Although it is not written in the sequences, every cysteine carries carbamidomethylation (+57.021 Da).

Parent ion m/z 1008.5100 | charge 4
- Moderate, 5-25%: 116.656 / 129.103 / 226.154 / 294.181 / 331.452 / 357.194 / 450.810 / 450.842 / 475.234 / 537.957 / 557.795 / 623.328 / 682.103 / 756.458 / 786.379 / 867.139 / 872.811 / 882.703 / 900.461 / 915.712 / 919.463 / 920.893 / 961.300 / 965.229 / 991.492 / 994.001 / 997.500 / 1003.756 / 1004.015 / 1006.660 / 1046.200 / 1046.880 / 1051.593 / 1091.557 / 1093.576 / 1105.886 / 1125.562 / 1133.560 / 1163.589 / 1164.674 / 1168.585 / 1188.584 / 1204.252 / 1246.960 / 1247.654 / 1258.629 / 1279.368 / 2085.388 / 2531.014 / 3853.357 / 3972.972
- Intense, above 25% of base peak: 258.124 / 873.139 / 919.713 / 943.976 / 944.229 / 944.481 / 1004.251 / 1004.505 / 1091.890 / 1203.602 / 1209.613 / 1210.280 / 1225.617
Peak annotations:
b2: 258.124
y32 4+ isotope: 944.229
y32 4+ 2nd isotope: 944.481
y28 3+ isotope: 1091.890
y32 4+: 943.976
y22 3+ isotope: 873.139
y1-H2O: 129.103
y2: 294.181
b3: 357.194
y18 2+: 1051.593
precursor-H2O 4+: 1003.756
y22 3+: 872.811
precursor-H2O 4+ isotope: 1004.015
y28 3+: 1091.557
Candidate: AWVWNTHADFADECPKPELLAIRFLNAENAQKFK at M+1 (0.60)
Precursor neutral mass: 4030.011 Da (M+1 peak)

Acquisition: The sample was obtained from Homo sapiens. Sample details: strain: K562; material: cytoplasmic fraction; extract: total protein; method: nanoLC-MS/MS Q Exactive Plus, data-dependent; fraction: unfractionated. Proteins were digested with trypsin. Precursor fragmentation: HCD.